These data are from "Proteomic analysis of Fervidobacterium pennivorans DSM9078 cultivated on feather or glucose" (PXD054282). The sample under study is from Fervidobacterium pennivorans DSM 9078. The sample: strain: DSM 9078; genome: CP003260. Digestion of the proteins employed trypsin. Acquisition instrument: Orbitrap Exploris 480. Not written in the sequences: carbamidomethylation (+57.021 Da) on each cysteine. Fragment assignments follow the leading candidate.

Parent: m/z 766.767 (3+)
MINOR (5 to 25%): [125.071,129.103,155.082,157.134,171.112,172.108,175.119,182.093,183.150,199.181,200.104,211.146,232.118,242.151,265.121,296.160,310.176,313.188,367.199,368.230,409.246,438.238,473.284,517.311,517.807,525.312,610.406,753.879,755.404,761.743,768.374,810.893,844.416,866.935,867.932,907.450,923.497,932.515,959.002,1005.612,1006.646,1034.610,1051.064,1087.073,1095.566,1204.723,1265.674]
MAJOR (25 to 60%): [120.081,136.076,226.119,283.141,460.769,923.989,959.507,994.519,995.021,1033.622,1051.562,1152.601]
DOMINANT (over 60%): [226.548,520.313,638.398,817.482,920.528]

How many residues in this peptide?
21 residues long.

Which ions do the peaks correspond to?
  310.176 y2 +YK
  520.313 y4 +PL
  817.482 y7 +PSL
  409.246 y7²⁺
  932.515 y8 +D
  1095.566 y9 +Y
  1152.601 y10 +G
  1265.674 y11 +L
  525.312 b5
  638.398 b6 +L
  368.230 b7²⁺ +P
  920.528 b9 +QG
  460.769 b9²⁺
  1033.622 b10 +L
  517.311 b10²⁺
  129.103 y1-H2O
  120.081 b2-NH3²⁺
  610.406 a6
  171.112 internal-GL
  183.150 internal-LP-CO
  211.146 internal-LP
  226.119 internal-PQ
  283.141 internal-PQG
  136.076 Y immonium

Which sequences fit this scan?
* RVPTALPQGLLGYDPSLPLYK, very high

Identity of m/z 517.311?
The peak at m/z 517.311 comes from b10²⁺, that is, the first 10 residues (RVPTALPQGL), charge 2+.

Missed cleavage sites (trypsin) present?
Yes: after R1 (1 in all).

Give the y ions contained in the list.
y2, y4, y7, y8, y9, y10 and y11.